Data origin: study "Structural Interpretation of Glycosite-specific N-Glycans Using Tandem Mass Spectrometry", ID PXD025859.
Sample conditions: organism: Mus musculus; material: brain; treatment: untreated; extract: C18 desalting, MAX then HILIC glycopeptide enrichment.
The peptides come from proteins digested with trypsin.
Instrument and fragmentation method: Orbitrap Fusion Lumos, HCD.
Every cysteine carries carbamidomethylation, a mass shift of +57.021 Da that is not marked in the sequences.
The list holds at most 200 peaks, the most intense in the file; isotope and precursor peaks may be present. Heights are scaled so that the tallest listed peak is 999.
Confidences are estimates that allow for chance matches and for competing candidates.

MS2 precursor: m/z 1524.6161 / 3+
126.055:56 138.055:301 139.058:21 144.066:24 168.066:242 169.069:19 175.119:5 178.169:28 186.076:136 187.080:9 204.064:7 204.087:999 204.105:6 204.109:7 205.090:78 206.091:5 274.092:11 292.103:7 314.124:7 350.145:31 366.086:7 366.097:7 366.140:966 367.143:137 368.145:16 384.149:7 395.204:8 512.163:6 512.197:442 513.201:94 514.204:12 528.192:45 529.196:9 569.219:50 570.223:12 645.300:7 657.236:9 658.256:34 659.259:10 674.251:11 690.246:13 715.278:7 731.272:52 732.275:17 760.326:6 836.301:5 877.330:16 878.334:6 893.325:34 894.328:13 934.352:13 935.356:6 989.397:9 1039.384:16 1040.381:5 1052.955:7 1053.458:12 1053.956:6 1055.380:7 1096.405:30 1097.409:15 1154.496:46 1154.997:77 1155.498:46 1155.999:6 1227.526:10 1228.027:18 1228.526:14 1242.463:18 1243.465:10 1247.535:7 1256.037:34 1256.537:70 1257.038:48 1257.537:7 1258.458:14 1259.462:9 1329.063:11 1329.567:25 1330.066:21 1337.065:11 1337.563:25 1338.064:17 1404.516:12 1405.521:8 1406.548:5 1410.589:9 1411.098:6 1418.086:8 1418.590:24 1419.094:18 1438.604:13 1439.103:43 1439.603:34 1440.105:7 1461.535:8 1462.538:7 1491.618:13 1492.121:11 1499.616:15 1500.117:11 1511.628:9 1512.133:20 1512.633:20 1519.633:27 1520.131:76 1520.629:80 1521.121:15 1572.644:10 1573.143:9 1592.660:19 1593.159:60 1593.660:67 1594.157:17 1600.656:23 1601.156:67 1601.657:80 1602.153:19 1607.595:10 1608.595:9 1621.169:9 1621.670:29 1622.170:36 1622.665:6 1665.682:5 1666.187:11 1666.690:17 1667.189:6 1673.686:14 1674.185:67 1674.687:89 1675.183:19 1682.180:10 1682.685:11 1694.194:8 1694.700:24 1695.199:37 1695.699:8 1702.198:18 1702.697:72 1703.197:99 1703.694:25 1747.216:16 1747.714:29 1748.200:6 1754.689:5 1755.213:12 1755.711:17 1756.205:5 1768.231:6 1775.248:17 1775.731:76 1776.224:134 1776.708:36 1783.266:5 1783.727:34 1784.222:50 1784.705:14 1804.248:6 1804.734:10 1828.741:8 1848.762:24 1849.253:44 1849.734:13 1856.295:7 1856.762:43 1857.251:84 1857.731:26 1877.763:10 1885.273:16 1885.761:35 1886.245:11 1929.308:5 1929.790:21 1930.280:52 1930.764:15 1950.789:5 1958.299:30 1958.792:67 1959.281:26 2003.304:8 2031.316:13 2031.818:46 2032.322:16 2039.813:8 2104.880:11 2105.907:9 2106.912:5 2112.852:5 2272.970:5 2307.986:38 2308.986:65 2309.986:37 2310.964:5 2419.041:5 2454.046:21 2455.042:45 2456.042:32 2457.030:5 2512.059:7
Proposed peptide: unassigned
Observed mass: 4570.826 Da